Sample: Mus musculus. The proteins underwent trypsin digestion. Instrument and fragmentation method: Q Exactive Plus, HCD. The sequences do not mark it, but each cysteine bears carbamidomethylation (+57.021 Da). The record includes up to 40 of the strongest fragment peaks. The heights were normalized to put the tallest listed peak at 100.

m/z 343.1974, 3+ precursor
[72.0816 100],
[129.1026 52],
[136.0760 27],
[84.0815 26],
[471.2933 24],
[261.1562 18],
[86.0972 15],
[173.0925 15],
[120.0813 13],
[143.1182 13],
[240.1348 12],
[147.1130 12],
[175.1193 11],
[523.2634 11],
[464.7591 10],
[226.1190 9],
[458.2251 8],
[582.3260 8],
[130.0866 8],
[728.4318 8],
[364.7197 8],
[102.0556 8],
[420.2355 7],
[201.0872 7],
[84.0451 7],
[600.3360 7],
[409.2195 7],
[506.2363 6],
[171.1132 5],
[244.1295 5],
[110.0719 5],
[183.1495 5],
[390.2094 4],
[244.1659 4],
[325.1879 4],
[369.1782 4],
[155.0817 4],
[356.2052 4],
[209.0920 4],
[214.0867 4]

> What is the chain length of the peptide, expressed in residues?
9 residues.

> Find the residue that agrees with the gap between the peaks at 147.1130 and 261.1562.
The gap is 114.0432, which matches asparagine (N), residue mass 114.0429.

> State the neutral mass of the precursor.
In daltons, 1026.570, from (m/z − 1.00728) × 3.

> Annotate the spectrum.
immonium V (72.08) | immonium E-H2O (84.05) | immonium K-NH3 (84.08) | immonium L/I (86.10) | immonium E (102.06) | y1-H2O (129.10) | y1-NH3 (130.09) | a2 (143.12) | y1 (147.11) | b2 (171.11) | int(AE-CO) (173.09) | int(AE) (201.09) | y2-NH3 (244.13) | y2 (261.16) | int(PIN) (325.19) | y6-NH3²⁺ (356.21) | y6²⁺ (364.72) | y7-H2O²⁺ (420.24) | int(AEKE) (458.23) | y8²⁺ (464.76) | y4 (471.29) | y5-H2O (582.33) | y5 (600.34) | y6 (728.43)

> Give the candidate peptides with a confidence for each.
- VAEKEPINK, 99%

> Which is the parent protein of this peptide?
Active breakpoint cluster region-related protein (Abr, Q5SSL4), residues 782 to 790.

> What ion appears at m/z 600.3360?
The ion at m/z 600.3360 is y5, corresponding to the last 5 residues (EPINK), charge 1+.